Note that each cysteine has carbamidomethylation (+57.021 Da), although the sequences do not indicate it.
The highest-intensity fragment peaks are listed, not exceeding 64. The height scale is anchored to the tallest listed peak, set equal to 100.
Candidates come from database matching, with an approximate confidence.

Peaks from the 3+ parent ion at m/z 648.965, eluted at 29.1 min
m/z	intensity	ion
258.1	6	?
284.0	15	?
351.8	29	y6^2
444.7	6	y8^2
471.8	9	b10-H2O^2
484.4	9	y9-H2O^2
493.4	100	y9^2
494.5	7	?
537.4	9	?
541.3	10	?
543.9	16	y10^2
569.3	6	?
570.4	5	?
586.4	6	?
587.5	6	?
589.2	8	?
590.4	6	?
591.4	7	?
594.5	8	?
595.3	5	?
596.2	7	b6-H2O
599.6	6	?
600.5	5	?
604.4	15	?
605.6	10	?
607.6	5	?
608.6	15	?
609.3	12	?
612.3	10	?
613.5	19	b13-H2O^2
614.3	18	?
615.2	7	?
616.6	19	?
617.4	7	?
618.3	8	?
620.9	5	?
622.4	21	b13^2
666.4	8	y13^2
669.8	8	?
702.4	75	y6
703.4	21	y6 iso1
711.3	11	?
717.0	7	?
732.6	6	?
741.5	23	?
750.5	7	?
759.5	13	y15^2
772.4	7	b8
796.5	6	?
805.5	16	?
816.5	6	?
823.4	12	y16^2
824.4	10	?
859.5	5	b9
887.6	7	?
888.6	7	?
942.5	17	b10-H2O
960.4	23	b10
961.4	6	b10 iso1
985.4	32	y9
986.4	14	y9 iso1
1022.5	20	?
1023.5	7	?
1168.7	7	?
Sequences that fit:
1. EAVQGEGTSTPGEPEATER - 0.99
Mods: none
Formula: C78H125N23O35
Theoretical neutral mass: 1943.8708 Da
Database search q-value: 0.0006

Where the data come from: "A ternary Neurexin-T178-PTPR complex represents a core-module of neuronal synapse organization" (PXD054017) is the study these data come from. The study's record names Mus musculus and Rattus norvegicus. Sample details: material: brain membrane fraction; genotype: NRX3 knockout; treatment: affinity purification with anti-NRX3; method: Orbitrap Elite, CID top10. Enzyme used for proteolysis: trypsin. The spectra were recorded with CID fragmentation. MS2 resolution: low (0.5 m/z tolerance).